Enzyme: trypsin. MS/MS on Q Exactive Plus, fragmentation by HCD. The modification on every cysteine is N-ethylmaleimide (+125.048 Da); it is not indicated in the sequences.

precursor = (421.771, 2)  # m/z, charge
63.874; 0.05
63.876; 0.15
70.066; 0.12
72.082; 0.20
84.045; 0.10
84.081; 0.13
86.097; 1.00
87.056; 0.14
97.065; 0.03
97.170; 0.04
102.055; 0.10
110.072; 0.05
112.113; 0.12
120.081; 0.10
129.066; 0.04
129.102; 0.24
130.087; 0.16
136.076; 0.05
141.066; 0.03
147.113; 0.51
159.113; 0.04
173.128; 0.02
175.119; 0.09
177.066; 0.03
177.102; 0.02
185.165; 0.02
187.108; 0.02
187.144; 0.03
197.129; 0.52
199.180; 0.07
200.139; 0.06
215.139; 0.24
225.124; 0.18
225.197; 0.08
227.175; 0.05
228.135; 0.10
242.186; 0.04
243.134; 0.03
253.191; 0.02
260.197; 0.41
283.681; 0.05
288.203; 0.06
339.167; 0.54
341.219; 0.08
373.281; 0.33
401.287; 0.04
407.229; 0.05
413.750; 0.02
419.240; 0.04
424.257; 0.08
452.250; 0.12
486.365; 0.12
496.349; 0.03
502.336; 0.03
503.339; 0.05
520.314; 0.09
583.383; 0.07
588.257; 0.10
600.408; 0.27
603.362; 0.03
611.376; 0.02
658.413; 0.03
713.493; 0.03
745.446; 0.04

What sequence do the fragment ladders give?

Precursor record: m/z 421.771 | charge 2+ | neutral mass 841.527 Da.

Beginning at water plus a proton (19.018), read the y ions from the C-terminus:
y1 147.113: +128.095 = K
y2 260.197: +113.084 = L/I
y3 373.281: +113.084 = L/I
y4 486.365: +113.084 = L/I
y5 600.408: +114.043 = N
y6 713.493: +113.085 = L/I
The gap from the last y ion to the whole peptide (MH+) is 129.04, which corresponds to E

Peptide matched to the spectrum: ELNLLLK, computed mass 841.527 Da. The steps do not tell L from I, so the letters chosen there are not shown by the ladders.

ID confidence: almost certain, 99%
Marked peaks: immonium E-H2O at 84.045, immonium K-NH3 at 84.081, immonium L/I at 86.097, immonium N at 87.056, a1 at 102.055, y1-H2O at 129.102, y1-NH3 at 130.087, y1 at 147.113, int LL-CO at 199.180, int LN-CO at 200.139, a2 at 215.139, b2-H2O at 225.124, int LL at 227.175, int LN at 228.135, y2-H2O at 242.186, b2 at 243.134, y2 at 260.197, b3-H2O at 339.167, int LNL at 341.219, y3 at 373.281, b4-H2O at 452.250, y4 at 486.365, y5-NH3 at 583.383, y5 at 600.408, y6 at 713.493